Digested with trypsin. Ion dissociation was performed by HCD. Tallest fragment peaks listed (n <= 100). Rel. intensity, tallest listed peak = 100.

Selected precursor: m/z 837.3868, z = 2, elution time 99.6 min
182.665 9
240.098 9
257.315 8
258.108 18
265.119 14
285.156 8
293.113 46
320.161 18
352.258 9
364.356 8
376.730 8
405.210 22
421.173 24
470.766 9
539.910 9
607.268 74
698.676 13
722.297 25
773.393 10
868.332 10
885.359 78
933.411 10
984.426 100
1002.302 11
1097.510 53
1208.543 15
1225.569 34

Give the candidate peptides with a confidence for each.
GVYEQIVYDSDTER (0.99)

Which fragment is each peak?
y3 405.210, y5 607.268, y6 722.297, y7 885.359, y8 984.426, y9 1097.510, y10 1225.569, b3 320.161, y7-NH3 868.332, y10-NH3 1208.543, internal EQ-H2O 240.098, internal EQ 258.108, internal YE-CO 265.119, internal YE 293.113, internal YEQ 421.173